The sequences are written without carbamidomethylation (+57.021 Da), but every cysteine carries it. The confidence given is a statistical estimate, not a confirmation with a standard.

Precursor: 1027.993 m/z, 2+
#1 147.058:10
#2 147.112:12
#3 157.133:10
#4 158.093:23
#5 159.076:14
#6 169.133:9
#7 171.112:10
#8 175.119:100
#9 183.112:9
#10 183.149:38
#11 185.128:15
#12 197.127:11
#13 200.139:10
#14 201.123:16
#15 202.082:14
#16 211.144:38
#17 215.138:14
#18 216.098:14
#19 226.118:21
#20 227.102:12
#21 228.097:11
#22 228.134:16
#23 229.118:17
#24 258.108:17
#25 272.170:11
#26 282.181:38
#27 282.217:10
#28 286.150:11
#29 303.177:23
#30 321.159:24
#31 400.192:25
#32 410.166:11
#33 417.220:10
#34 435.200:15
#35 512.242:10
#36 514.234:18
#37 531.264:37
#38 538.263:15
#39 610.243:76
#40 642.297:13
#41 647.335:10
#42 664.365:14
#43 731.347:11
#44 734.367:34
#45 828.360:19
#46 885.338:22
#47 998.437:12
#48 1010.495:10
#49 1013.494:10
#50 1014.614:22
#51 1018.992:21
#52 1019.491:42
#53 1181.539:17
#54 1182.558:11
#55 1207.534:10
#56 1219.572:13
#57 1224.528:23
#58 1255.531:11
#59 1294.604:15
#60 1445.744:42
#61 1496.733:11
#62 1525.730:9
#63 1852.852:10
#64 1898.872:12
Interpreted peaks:
175.12 → y_1 +R
303.18 → y_2 +Q
417.22 → y_3 +N
531.26 → y_4 +N
731.35 → y_6 +AE
1219.57 → y_11
1445.74 → y_13 +LL
159.08 → b_2 +AS
610.24 → b_6
158.09 → y_1-17
286.15 → y_2-17
400.19 → y_3-17
514.23 → y_4-17
642.30 → y_5-18
828.36 → y_7-17
228.10 → b_3-18
1018.99 → p-18^2
1019.49 → p-17^2
171.11 → int. LG
200.14 → int. NL-28
202.08 → int. SN
228.13 → int. NL
Peptide candidates:
  ASSNLDLLGFGINAENNQR with a sodium ion in place of a proton (+21.982 Da) (unlocalised) 0.40
Neutral mass: 2053.971 Da

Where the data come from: enzyme=trypsin. The technique used to fragment the peptides was HCD.